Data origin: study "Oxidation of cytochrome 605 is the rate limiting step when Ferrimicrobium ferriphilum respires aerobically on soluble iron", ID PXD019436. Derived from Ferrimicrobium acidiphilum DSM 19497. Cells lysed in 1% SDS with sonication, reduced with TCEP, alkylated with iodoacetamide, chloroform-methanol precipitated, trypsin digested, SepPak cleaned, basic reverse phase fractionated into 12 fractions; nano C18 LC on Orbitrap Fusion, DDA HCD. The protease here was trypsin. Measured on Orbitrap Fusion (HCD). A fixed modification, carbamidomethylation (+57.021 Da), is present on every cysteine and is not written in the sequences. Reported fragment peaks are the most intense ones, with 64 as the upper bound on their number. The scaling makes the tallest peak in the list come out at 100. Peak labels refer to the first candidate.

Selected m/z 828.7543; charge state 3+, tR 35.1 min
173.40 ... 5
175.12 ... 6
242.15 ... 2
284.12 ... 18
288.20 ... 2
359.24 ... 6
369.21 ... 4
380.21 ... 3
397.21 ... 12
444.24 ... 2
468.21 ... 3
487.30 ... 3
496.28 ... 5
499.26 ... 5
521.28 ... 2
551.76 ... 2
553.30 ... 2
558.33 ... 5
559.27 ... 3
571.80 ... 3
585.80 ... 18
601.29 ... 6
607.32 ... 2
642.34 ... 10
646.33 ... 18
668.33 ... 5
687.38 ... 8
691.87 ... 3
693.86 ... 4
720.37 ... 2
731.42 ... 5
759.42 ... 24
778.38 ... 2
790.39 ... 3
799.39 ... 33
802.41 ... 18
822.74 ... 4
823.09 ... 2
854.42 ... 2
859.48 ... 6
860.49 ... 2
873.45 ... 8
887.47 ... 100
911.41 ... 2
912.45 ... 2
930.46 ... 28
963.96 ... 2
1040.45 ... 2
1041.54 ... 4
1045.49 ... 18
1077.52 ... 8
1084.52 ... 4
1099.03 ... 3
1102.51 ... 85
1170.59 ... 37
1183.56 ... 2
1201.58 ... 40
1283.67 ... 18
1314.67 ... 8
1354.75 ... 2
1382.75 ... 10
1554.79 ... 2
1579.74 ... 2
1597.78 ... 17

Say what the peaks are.
y(1) at 175.12; y(2) at 288.20; y(3) at 359.24; y(4) at 487.30; y(5) at 558.33; y(6) at 687.38; y(7) at 802.41; y(8) at 873.45; y(9) at 930.46; y(10) at 1045.49; y(11) at 1102.51; y(11)++ at 551.76; y(12) at 1201.58; y(12)++ at 601.29; y(13) at 1314.67; y(16) at 1597.78; y(16)++ at 799.39; b(5) at 499.26; b(6) at 646.33; b(7) at 759.42; b(7)++ at 380.21; b(8) at 887.47; b(8)++ at 444.24; b(10)++ at 521.28; b(11) at 1170.59; b(11)++ at 585.80; b(12) at 1283.67; b(12)++ at 642.34; b(13) at 1382.75; b(13)++ at 691.87; b(15) at 1554.79; b(19)++ at 963.96; b(22)++ at 1099.03; y(9)-H2O at 912.45; y(12)-H2O at 1183.56; y(16)-H2O++ at 790.39; y(17)-H2O++ at 854.42; a(7) at 731.42; a(8) at 859.48; a(13) at 1354.75; parent-H2O+++ at 822.74; int IQ at 242.15; int PGE at 284.12; int PGEI at 397.21; int PGEIV at 496.28; int PGEIVG at 553.30

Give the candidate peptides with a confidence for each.
RDGVAFIQPGEIVGDGADEAQAIR
Certainty: 0.99
Runners-up: none

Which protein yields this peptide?
SEC-C motif protein (FEAC_18260, A0A0D8FU32), residues 163 to 186.